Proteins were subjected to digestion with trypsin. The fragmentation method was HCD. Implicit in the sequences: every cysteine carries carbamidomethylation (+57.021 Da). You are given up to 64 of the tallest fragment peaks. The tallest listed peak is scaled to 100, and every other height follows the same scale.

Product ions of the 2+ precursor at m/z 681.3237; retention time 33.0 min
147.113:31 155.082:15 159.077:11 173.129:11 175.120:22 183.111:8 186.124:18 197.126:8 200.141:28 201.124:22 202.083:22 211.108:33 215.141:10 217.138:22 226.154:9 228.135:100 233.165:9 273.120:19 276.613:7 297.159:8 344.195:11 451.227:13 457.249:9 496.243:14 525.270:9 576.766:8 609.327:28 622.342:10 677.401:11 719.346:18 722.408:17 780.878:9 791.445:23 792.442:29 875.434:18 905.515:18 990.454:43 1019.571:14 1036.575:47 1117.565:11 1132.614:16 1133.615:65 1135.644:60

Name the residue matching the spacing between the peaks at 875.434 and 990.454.
The distance between the peaks is 115.020, which fits the residue mass of aspartate (D), 115.027.

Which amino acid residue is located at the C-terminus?
K = lysine.

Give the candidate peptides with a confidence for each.
  ASNVDGVFDFYK (99%)

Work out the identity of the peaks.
{"990.45": "y8", "147.11": "y1", "273.12": "b3", "875.43": "y7", "719.35": "y5", "159.08": "b2", "457.25": "y3"}

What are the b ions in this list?
b2 and b3.

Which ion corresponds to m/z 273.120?
The peak at m/z 273.120 is the ion b3, which here means the first 3 residues (ASN), charge 1+.

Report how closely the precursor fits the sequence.
Calculated m/z 681.3222 implies an error of +2.1 ppm.